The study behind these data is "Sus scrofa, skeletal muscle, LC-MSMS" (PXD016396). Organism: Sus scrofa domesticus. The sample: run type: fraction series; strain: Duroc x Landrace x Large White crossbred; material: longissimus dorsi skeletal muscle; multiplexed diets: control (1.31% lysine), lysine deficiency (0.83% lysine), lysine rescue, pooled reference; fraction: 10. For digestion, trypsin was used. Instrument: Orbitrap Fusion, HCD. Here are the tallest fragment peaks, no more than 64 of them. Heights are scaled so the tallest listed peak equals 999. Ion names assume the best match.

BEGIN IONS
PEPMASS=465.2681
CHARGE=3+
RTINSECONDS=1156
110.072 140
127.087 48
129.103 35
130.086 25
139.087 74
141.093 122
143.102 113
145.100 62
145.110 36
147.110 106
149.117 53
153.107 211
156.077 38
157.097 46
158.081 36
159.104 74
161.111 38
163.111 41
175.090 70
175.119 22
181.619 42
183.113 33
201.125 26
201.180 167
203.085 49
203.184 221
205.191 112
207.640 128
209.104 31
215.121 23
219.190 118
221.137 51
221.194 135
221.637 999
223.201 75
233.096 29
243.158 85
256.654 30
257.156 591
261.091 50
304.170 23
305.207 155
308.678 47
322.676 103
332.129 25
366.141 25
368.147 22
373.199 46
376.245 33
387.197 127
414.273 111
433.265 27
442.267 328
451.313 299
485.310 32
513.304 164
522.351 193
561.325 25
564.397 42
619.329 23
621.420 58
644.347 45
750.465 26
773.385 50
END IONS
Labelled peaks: imm H = 110.072 | internal AM-CO = 175.090 | internal AM = 203.085 | b_1++ = 221.637 | internal ME-CO = 233.096 | b_2++ = 257.156 | internal ME = 261.091 | cleaved tag = 305.207 | b_3++ = 322.676 | b_4++ = 387.197 | a_1 = 414.273 | b_1 = 442.267 | y_1 = 451.313 | a_2 = 485.310 | b_2 = 513.304 | y_2 = 522.351 | y_3 = 621.420 | b_3 = 644.347 | y_4 = 750.465 | b_4 = 773.385
Best candidate: [iTRAQ8plex]-HAMEVAK[iTRAQ8plex]
Posterior probability: 98%
Alternative assignments: nothing close
PTMs: an iTRAQ 8-plex tag on the N-terminus and an iTRAQ 8-plex tag on K7
Molecular formula: C47[13C]14H104N16[15N]2O16S
Error: -13.2 ppm
Intensity explained: 56%
Bond coverage: 6 of 6
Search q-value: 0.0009
Precursor neutral mass: 1392.782 Da